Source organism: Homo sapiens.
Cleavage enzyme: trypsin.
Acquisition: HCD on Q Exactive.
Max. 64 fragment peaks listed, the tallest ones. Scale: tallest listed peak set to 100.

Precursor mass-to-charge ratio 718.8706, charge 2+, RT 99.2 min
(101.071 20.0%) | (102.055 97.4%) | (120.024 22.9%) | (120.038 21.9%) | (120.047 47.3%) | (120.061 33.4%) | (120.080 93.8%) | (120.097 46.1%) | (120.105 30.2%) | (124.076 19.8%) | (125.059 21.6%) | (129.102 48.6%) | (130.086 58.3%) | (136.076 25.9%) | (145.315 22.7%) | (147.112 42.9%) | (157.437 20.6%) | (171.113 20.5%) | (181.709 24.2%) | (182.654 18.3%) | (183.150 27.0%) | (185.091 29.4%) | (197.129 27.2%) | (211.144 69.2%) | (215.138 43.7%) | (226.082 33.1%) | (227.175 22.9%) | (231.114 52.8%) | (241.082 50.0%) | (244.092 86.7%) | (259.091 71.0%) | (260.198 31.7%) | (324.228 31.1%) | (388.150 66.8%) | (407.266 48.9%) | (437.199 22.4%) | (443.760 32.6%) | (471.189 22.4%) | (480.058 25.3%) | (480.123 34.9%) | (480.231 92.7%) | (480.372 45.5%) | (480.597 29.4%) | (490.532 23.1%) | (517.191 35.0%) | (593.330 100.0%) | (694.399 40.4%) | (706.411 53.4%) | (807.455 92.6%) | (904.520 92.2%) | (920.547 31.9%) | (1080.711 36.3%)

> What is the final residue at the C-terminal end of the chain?
Lysine (K)

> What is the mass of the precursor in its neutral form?
Applying (m/z − 1.00728) × 2 yields 1435.727 Da.

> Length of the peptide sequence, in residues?
12 amino acid residues.

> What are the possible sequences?
[Gln->pyro-Glu]-QFEELTLGEFLK
Estimated probability: 0.98

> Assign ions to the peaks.
101.071 is imm. Q | 102.055 is imm. E | 120.080 is imm. F | 129.102 is y1-H2O | 130.086 is y1-NH3 | 147.112 is y1 | 231.114 is a2 | 260.198 is y2 | 388.150 is b3 | 407.266 is y3 | 517.191 is b4 | 593.330 is y5 | 706.411 is y6 | 807.455 is y7 | 920.547 is y8

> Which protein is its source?
Baculoviral IAP repeat-containing protein 5 (BIRC5, O15392), residues 92 to 103.

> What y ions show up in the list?
y1, y2, y3, y5, y6, y7 and y8.